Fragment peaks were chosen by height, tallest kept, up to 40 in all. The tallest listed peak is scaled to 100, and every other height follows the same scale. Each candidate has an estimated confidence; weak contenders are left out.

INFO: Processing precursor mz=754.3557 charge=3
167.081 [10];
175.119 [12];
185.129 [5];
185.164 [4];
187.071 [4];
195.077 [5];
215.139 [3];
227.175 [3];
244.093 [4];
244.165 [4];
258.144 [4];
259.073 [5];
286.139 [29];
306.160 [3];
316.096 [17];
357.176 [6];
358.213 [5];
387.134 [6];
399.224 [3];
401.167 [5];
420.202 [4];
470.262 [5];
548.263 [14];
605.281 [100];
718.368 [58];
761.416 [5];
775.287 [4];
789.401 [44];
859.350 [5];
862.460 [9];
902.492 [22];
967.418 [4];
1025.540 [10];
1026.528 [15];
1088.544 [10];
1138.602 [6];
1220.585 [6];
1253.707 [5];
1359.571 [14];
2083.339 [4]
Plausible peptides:
1. GDILADGPSTDMGELALGQNMR 99%
Modified residues: none | Formula: C92H153N27O35S2 | Intensity explained: 73% | Bond coverage: 12 of 21 | Taxon: Pseudomonas aeruginosa | Precursor neutral mass: 2260.045 Da
Explained peaks: 175.119 -> y1; 185.129 -> internal-LA; 187.071 -> internal-AD; 227.175 -> internal-IL; 244.093 -> internal-ADG; 258.144 -> a3; 286.139 -> b3; 306.160 -> y2; 357.176 -> internal-LADG; 399.224 -> b4; 401.167 -> internal-PSTD; 420.202 -> y3; 470.262 -> b5; 548.263 -> y4; 605.281 -> y5; 718.368 -> y6; 789.401 -> y7; 902.492 -> y8; 1088.544 -> y10; 1359.571 -> b14

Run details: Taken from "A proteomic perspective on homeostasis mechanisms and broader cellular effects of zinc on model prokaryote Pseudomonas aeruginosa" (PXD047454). The sample comes from Pseudomonas aeruginosa PAO1. Conditions of this sample: material: cells; medium: M9 minimal medium; time: 16 h (mid-log phase). Enzymatic digestion was performed using trypsin. MS used: Q Exactive.